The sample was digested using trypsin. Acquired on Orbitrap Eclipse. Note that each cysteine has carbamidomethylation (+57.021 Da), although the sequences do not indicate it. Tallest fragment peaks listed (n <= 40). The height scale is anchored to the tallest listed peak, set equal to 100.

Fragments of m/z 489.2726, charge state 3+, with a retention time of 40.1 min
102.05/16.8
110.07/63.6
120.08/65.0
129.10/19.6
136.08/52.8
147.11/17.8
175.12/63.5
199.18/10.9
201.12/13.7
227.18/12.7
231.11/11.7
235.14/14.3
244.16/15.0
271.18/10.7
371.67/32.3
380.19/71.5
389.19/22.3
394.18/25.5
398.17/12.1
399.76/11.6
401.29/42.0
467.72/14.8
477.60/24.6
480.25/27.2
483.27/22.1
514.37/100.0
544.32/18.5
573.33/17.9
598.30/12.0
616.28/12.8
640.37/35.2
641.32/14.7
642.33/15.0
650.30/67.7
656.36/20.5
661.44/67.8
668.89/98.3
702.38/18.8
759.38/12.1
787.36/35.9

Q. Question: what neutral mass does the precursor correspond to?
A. 1464.796 Da, i.e. (m/z − 1.00728) × 3.

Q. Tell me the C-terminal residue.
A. R (arginine).

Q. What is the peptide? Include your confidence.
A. EGGGRPNHFLLLR (confident)

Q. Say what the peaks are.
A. y4 514.37, y12²⁺ 668.89, y5 661.44, b7-H2O 650.30, imm. F 120.08, imm. H 110.07, y1 175.12, y3 401.29, b8-H2O 787.36, y11²⁺ 640.37, b8-H2O²⁺ 394.18, precursor-H2O³⁺ 483.27, a1 102.05, b9-H2O²⁺ 467.72, internal LL 227.18, y6²⁺ 399.76, internal LL-CO 199.18, y2-NH3 271.18

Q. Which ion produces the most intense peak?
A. m/z 514.37 is labelled y4, which refers to the last 4 residues (LLLR), charge 1+.

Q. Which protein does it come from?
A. RanBP2-type domain-containing protein (TGME49_238510, A0A125YMD4), residues 525 to 537.